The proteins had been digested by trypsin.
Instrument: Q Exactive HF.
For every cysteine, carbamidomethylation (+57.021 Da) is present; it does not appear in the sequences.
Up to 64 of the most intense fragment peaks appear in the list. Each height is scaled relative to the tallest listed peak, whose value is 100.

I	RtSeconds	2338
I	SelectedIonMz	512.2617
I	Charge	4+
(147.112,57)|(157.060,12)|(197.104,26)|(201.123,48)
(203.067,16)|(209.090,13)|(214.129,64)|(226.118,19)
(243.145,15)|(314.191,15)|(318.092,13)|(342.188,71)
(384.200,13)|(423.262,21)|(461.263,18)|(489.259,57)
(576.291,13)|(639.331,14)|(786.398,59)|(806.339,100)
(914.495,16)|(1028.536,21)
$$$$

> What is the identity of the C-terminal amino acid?
K (lysine).

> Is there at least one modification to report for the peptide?
None.

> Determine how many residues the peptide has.
Its length is 17 residues.

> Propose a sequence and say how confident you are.
GRQFSDDIVNKFTDYLK (99%)

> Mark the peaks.
y1 at 147.11, b2-NH3 at 197.10, internal-SD at 203.07, b2 at 214.13, internal-NK at 243.15, a3 at 314.19, internal-SDD at 318.09, b3 at 342.19, y3 at 423.26, a4 at 461.26, b4 at 489.26, b5 at 576.29, y5 at 639.33, y6 at 786.40, b7 at 806.34, y7 at 914.50, y8 at 1028.54

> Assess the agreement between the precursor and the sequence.
The m/z calculates to 512.2627, so the error is -2.0 ppm.

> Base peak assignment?
m/z 806.339 is b7: the first 7 residues (GRQFSDD), charge 1+.

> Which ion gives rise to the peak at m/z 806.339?
m/z 806.339 corresponds to b7, i.e. the first 7 residues (GRQFSDD), charge 1+.